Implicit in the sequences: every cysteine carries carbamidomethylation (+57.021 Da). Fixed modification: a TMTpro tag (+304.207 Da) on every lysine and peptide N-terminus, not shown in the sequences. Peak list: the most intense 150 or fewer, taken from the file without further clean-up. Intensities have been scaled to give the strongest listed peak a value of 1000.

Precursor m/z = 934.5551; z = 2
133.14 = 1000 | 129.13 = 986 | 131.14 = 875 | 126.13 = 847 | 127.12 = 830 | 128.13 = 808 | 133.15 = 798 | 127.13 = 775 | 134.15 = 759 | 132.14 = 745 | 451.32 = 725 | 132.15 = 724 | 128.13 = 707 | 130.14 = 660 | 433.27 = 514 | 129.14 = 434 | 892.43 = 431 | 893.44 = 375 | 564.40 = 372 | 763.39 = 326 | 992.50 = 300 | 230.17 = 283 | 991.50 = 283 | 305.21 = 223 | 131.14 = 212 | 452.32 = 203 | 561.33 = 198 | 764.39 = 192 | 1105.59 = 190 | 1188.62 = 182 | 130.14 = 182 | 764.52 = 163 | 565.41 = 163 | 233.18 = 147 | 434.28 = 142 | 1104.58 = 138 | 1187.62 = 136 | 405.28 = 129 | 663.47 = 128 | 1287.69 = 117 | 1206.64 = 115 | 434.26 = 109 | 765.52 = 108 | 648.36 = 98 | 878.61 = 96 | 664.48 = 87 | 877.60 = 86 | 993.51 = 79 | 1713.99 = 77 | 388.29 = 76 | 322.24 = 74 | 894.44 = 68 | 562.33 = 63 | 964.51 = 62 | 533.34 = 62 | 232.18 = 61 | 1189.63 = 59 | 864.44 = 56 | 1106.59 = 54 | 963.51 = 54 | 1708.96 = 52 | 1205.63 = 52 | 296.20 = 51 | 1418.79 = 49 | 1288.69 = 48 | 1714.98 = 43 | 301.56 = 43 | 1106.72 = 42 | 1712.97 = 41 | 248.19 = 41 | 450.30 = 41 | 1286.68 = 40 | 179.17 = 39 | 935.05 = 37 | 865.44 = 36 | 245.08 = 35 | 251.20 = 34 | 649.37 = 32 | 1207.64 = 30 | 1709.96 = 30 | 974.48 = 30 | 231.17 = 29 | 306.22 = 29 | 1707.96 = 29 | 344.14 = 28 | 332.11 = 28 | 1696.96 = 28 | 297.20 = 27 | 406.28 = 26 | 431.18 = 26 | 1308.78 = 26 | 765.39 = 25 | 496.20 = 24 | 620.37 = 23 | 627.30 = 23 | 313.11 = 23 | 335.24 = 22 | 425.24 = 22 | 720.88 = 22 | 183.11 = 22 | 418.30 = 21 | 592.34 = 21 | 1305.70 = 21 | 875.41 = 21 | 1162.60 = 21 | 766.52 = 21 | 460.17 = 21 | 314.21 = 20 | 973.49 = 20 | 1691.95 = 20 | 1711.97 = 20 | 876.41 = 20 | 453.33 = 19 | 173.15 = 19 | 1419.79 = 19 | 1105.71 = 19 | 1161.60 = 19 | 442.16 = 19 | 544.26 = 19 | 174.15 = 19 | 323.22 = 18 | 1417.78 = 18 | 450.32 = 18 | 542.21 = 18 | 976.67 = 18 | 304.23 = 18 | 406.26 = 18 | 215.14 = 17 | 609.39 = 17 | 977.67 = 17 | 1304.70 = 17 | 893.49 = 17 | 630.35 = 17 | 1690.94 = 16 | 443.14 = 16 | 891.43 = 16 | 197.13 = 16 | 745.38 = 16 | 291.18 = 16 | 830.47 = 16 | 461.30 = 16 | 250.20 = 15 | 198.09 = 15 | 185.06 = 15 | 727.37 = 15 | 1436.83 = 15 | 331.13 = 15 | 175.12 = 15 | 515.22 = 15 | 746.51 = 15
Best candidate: QQSDEVLTVIK
Confidence in the match: almost certain, 99%
Modifications: only the fixed ones | Bond coverage: 10 of 10 | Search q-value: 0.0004 | Neutral mass: 1867.096 Da
Fragment matches: reporter at 126.13 | reporter at 127.12 | reporter at 127.13 | reporter at 128.13 | reporter at 128.13 | reporter at 129.13 | reporter at 129.14 | reporter at 130.14 | reporter at 130.14 | reporter at 131.14 | reporter at 131.14 | reporter at 132.14 | reporter at 132.15 | reporter at 133.14 | reporter at 133.15 | reporter at 134.15 | int LT-H2O at 197.13 | int LT at 215.14 | int DE at 245.08 | int VLT-H2O at 296.20 | intact tag at 305.21 | intact tag isotope at 306.22 | int QSD-H2O at 313.11 | int VLT at 314.21 | int QSD at 331.13 | int SDE at 332.11 | int DEV at 344.14 | a1 at 405.28 | a1 isotope at 406.28 | int SDEV at 431.18 | b1 at 433.27 | b1 isotope at 434.28 | y1 at 451.32 | y1 isotope at 452.32 | y1 2nd isotope at 453.33 | int QSDE at 460.17 | a2 at 533.34 | b2 at 561.33 | b2 isotope at 562.33 | y2 at 564.40 | y2 isotope at 565.41 | a3 at 620.37 | b3-H2O at 630.35 | b3 at 648.36 | b3 isotope at 649.37 | y3 at 663.47 | y3 isotope at 664.48 | b4-H2O at 745.38 | y4-H2O at 746.51 | b4 at 763.39 | b4 isotope at 764.39 | y4 at 764.52 | b4 2nd isotope at 765.39 | y4 isotope at 765.52 | y4 2nd isotope at 766.52 | a5 at 864.44 | a5 isotope at 865.44 | b5-NH3 at 875.41 | b5-NH3 isotope at 876.41 | y5 at 877.60 | y5 isotope at 878.61 | b5 at 892.43 | b5 isotope at 893.44 | b5 2nd isotope at 894.44 | a6 at 963.51 | a6 isotope at 964.51 | b6-H2O at 973.49 | b6-NH3 at 974.48 | y6 at 976.67 | y6 isotope at 977.67 | b6 at 991.50 | b6 isotope at 992.50 | b6 2nd isotope at 993.51 | b7 at 1104.58 | y7 at 1105.71 | b8-H2O at 1187.62 | b8-H2O isotope at 1188.62 | b8-H2O 2nd isotope at 1189.63 | b8 at 1205.63 | b9-H2O at 1286.68 | b9 at 1304.70 | b9 isotope at 1305.70 | b10 at 1417.78

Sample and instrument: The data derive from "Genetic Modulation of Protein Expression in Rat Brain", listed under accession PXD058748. The sample was prepared from Rattus norvegicus. Conditions of this sample: material: whole brain. Enzymatic digestion was performed using trypsin. Run on Orbitrap Fusion, fragmented with HCD.